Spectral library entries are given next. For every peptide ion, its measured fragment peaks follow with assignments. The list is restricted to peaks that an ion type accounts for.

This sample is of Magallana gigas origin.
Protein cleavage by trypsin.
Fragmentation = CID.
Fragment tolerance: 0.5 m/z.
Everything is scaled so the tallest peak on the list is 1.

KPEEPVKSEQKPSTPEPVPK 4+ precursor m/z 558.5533
244.21	0.16 [y2+]
440.35	0.15 [y4+]
476.36	0.10 [y9++]
484.08	0.12 [b4+]
531.40	0.08 [y10-H2O++]
540.38	0.30 [y10++]
583.63	0.18 [y16+++]
663.63	0.40 [b18+++]
666.41	0.18 [y6+]
680.40	0.15 [b6+]
701.80	1.00 [y19+++]
712.63	0.26 [y13++]
783.65	0.10 [b14++]
Confidence: 0.99

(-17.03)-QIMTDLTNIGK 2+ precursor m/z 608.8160
204.12	0.09 [y2+]
356.25	0.08 [b3+]
431.29	0.20 [y4+]
439.20	0.04 [b4-H2O+]
457.22	0.15 [b4+]
496.73	0.25 [y9++]
514.33	0.04 [y5-H2O+]
532.29	0.38 [y5+]
554.20	0.06 [b5-H2O+]
572.31	0.21 [b5+]
573.31	0.06 [b5+ M+1]
599.61	1.00 [precursor-H2O++]
645.39	0.14 [y6+]
685.26	0.30 [b6+]
686.41	0.05 [b6+ M+1]
760.37	0.27 [y7+]
768.42	0.03 [b7-H2O+]
786.33	0.27 [b7+]
787.36	0.07 [b7+ M+1]
861.51	0.21 [y8+]
1013.45	0.35 [b9+]
1070.54	0.05 [b10+]
Confidence: 0.99

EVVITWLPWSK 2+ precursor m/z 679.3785
517.26	1.00 [y4+]
518.19	0.10 [y4+ M+1]
524.25	0.10 [b5-H2O+]
542.32	0.12 [b5+]
630.39	0.49 [y5+]
670.48	0.68 [precursor-H2O++]
710.42	0.18 [b6-H2O+]
728.40	0.13 [b6+]
813.48	0.12 [a7+]
816.40	0.35 [y6+]
823.49	0.25 [b7-H2O+]
824.37	0.11 [b7-H2O+ M+1]
841.46	0.47 [b7+]
842.60	0.13 [b7+ M+1]
917.46	0.72 [y7+]
918.42	0.16 [y7+ M+1]
1030.52	0.25 [y8+]
1031.52	0.10 [y8+ M+1]
1129.67	0.13 [y9+]
Confidence: 0.99

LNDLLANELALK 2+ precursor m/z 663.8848
343.28	0.19 [b3+]
444.37	0.09 [y4+]
456.39	0.16 [b4+]
569.38	0.20 [b5+]
640.49	0.13 [b6+]
654.80	1.00 [precursor-H2O++]
687.45	0.29 [y6+]
758.51	0.78 [y7+]
759.51	0.14 [y7+ M+1]
871.54	0.59 [y8+]
872.58	0.14 [y8+ M+1]
984.58	0.13 [y9+]
1099.64	0.19 [y10+]
1180.66	0.09 [b11+]
Confidence: 0.99

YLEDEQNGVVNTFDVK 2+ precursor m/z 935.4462
361.36	0.10 [y3+]
508.30	0.12 [y4+]
521.23	0.10 [b4+]
609.37	0.24 [y5+]
650.34	0.07 [b5+]
705.42	0.06 [y6-H2O+]
706.36	0.12 [y6-NH3+]
723.44	0.91 [y6+]
724.44	0.27 [y6+ M+1]
778.31	0.23 [b6+]
797.56	0.17 [y14++]
804.54	0.08 [y7-H2O+]
822.48	1.00 [y7+]
823.48	0.36 [y7+ M+1]
875.48	0.10 [b7-NH3+]
892.46	0.17 [b7+]
903.59	0.06 [y8-H2O+]
921.50	0.11 [y8+]
922.67	0.07 [y8+ M+1]
926.65	0.12 [precursor-H2O++]
978.55	0.50 [y9+]
979.55	0.22 [y9+ M+1]
1020.45	0.06 [a9+]
1030.46	0.07 [b9-H2O+]
1031.44	0.19 [b9-NH3+]
1032.46	0.07 [b9-NH3+ M+1]
1048.46	0.28 [b9+]
1049.43	0.10 [b9+ M+1]
1075.66	0.09 [y10-NH3+]
1092.57	0.46 [y10+]
1093.55	0.22 [y10+ M+1]
1129.57	0.08 [b10-H2O+]
1130.48	0.17 [b10-NH3+]
1131.49	0.07 [b10-NH3+ M+1]
1147.58	0.31 [b10+]
1148.57	0.12 [b10+ M+1]
1203.69	0.09 [y11-NH3+]
1220.67	0.23 [y11+]
1221.65	0.11 [y11+ M+1]
1261.55	0.09 [b11+]
1349.69	0.16 [y12+]
1350.70	0.07 [y12+ M+1]
1447.73	0.06 [y13-NH3+]
1464.80	0.18 [y13+]
1465.67	0.16 [y13+ M+1]
1624.81	0.15 [b14+]
1723.80	0.09 [b15+]
Confidence: 0.99